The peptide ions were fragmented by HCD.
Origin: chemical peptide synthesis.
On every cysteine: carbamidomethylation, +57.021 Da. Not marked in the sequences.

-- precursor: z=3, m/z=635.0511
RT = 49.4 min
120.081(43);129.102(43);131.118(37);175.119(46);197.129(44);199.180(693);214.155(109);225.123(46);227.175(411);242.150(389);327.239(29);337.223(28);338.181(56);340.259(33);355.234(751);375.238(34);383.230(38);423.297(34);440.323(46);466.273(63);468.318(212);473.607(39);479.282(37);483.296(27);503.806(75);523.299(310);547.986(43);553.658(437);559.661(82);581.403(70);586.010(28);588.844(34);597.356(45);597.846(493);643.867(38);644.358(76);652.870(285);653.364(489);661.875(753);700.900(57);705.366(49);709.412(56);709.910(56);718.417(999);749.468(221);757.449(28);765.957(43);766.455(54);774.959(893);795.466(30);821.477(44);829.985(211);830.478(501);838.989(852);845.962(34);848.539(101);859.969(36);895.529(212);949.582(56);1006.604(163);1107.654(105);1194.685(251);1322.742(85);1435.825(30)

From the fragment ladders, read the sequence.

The precursor has m/z 635.0511 and charge 3+, which gives a neutral mass of 1902.131 Da.

y ions read from the C-terminal end; the starting point is water plus a proton (19.018):
y1 175.119: +156.101 = R
y2 338.181: +163.062 = Y
y3 466.273: +128.092 = K
y4 523.299: +57.026 = G
y6 749.468: +226.169 = a gap consistent with L/I + L/I
y7 848.539: +99.071 = V
y8 949.582: +101.043 = T
y9 1006.604: +57.022 = G
y10 1107.654: +101.050 = T
y11 1194.685: +87.031 = S
y12 1322.742: +128.057 = Q
y13 1435.825: +113.083 = L/I
From the last y ion up to MH+: 467.31 = residues left unassigned

b ions: N-terminus first, starting mass one proton (1.007):
b2 227.175: +226.168 = a gap consistent with L/I + L/I
b3 355.234: +128.059 = Q
b4 468.318: +113.084 = L/I
b5 581.403: +113.085 = L/I

Combined: {226.168}QLLQSTGTV{226.169}GKYR. These steps give only the mass of each gap. I and L are not distinguished.

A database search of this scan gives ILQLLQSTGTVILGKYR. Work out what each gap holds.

226.168: IL, 226.168 by calculation
226.169: IL, 226.168 by calculation
Calculated mass 1902.130 Da; observed 1902.131 Da.

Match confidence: very strong
Marked peaks:
| m/z | ion |
|---|---|
| 718.42 | y13^2 |
| 774.96 | y14^2 |
| 838.99 | y15^2 |
| 661.88 | y12^2 |
| 355.23 | b3 |
| 199.18 | a2 |
| 830.48 | y15-NH3^2 |
| 597.85 | y11^2 |
| 653.36 | y12-NH3^2 |
| 227.18 | b2 |
| 242.15 | int. LQ |
| 523.30 | y4 |
| 652.87 | y12-H2O^2 |
| 1194.69 | y11 |
| 749.47 | y6 |
| 895.53 | y16^2 |
| 468.32 | b4 |
| 829.99 | y15-H2O^2 |
| 1006.60 | y9 |
| 214.16 | int. LQ-CO |
| 1107.65 | y10 |
| 848.54 | y7 |
| 1322.74 | y12 |
| 559.66 | y15^3 |
| 503.81 | y9^2 |
| 581.40 | b5 |
| 466.27 | y3 |
| 949.58 | y8 |
| 709.91 | y13-NH3^2 |
| 709.41 | y13-H2O^2 |
| 338.18 | y2 |
| 766.46 | y14-H2O^2 M+1 |
| 440.32 | a4 |
| 175.12 | y1 |
| 597.36 | y16^3 |
| 765.96 | y14-H2O^2 |
| 375.24 | y6^2 |
| 588.84 | y11-H2O^2 |
| 1435.83 | y13 |
| 327.24 | a3 |
| 337.22 | b3-H2O |
| 483.30 | int. QLLQ |